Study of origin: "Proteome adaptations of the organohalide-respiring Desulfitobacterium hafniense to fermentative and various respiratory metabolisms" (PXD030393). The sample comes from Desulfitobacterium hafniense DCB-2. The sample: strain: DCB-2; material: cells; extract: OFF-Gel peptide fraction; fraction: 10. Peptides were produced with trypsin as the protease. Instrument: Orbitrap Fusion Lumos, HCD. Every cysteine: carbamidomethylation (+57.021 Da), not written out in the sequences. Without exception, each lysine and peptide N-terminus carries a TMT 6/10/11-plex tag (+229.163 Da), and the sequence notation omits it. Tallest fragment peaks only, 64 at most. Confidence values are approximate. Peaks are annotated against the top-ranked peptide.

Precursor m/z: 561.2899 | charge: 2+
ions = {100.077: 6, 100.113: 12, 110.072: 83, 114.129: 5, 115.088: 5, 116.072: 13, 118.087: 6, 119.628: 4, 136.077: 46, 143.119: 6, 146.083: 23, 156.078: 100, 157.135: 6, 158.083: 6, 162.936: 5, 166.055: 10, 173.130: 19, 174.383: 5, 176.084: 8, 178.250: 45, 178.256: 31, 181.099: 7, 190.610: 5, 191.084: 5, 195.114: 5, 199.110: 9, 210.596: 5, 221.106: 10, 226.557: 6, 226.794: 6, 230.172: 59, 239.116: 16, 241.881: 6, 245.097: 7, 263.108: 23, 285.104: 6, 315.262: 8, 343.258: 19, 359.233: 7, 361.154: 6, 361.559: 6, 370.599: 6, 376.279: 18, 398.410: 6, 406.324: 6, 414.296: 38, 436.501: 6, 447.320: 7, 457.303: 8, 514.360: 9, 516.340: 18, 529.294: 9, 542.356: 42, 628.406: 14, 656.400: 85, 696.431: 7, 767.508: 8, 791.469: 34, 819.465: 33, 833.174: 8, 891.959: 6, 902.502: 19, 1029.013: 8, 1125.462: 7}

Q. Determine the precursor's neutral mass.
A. 1120.565 Da, obtained as 2 × (m/z − 1.00728).

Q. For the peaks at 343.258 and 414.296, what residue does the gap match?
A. A difference of 71.038 is observed; it matches alanine (A), residue mass 71.037.

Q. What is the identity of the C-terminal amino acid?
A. Histidine, symbol H.

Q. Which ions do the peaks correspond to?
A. 156.08 = y1; 656.40 = b4; 110.07 = immonium H; 230.17 = intact tag; 136.08 = immonium Y; 542.36 = b3; 414.30 = b2; 791.47 = a5; 819.47 = b5; 902.50 = b6-CH4SO; 343.26 = b1; 239.12 = y2-CH4SO; 628.41 = a4; 529.29 = p-CH4SO^2; 514.36 = a3; 315.26 = a1; 285.10 = y2-H2O

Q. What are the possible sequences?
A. LAQNYM(ox)H
P(correct): 99%

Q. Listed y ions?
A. y1.

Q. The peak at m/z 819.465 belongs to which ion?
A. What appears at m/z 819.465 is b5, namely the first 5 residues (LAQNY), charge 1+.

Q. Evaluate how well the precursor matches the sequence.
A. Taking 561.2842 as the calculated m/z, the error equals +10.2 ppm.